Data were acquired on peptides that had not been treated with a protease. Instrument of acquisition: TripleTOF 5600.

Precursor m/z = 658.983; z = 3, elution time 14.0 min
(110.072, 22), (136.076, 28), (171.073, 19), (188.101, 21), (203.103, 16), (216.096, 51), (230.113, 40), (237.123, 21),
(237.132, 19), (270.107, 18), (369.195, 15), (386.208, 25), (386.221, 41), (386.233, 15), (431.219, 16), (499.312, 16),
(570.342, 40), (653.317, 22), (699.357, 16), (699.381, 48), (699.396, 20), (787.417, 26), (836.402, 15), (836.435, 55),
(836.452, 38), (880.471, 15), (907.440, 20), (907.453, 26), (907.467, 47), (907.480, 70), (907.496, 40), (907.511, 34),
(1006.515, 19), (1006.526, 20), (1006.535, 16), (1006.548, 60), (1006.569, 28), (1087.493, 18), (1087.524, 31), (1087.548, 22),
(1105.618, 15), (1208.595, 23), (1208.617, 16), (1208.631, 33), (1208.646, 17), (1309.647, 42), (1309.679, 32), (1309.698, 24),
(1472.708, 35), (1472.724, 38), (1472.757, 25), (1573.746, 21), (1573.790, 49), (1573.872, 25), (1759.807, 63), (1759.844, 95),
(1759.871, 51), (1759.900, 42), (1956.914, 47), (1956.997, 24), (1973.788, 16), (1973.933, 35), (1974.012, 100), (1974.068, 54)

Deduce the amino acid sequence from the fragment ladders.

Precursor (3+) at m/z 658.983: neutral mass 1973.927 Da.

y series, read from the C-terminus, beginning at water plus a proton (19.018):
y(n) 386.221: +367.203 = a gap that this step does not resolve
y(n) 499.312: +113.091 = L/I
y(n) 570.342: +71.030 = A
y(n) 699.381: +129.039 = E
y(n) 836.435: +137.054 = H
y(n) 907.480: +71.045 = A
y(n) 1006.548: +99.068 = V
y(n) 1105.618: +99.070 = V
y(n) 1208.617: +102.999 = C
y(n) 1309.679: +101.062 = T
y(n) 1472.724: +163.045 = Y
y(n) 1573.790: +101.066 = T
y(n) 1759.844: +186.054 = a gap, perhaps A + D, or E + G
Gap between the last y ion and the whole peptide (MH+): 215.09 = a gap, perhaps N + T, or Q + S

That gives [gap 215.09][gap 186.054]TYTCVVAHEAL[gap 367.203]; these steps do not settle the rest. Each L may be isoleucine.

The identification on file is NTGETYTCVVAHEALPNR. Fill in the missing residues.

- NT: calculated 215.091, observed 215.09
- GE: calculated 186.064, observed 186.054
- PNR: calculated 367.197, observed 367.203
Whole peptide: calculated 1973.927 Da, measured 1973.927.

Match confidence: 0.99
Peak labels:
110.072: immonium H
136.076: immonium Y
188.101: a2
216.096: b2
369.195: y3-17
386.221: y3
499.312: y4
570.342: y5
653.317: prec-17^3
699.381: y6
787.417: y14^2
836.435: y7
907.480: y8
1006.548: y9
1105.618: y10
1208.617: y11
1309.679: y12
1472.724: y13
1573.790: y14
1759.844: y16